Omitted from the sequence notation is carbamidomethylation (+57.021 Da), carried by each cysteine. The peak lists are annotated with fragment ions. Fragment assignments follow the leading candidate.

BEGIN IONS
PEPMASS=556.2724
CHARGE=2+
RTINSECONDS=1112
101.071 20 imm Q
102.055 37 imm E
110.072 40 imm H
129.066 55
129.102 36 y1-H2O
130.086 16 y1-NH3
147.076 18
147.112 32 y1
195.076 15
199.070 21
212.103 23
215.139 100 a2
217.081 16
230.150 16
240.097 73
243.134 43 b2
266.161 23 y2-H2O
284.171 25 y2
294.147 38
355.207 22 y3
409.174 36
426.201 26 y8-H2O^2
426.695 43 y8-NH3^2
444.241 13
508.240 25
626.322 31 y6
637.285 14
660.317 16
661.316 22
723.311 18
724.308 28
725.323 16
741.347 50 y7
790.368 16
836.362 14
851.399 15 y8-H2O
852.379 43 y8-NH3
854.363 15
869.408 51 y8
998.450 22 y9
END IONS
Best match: LEQDAEAAHK
Estimated probability: 0.99
Molecular formula: C46H74N14O18
Calculated monoisotopic mass: 1110.5306 Da
Mass error: -0.3 ppm
Intensity explained: 57%
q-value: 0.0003
Taxon: Mus musculus
Precursor neutral mass: 1110.530 Da
Order taken from the database: A5-A7

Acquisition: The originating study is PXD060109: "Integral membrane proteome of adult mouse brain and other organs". organism=Mus musculus. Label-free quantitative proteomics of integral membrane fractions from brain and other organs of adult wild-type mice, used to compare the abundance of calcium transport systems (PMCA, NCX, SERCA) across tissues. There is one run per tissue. Experimental condition: genotype: wild type; material: kidney; extract: integral membrane fraction (carbonate-extracted); time: adult. Proteins were cut into peptides with trypsin.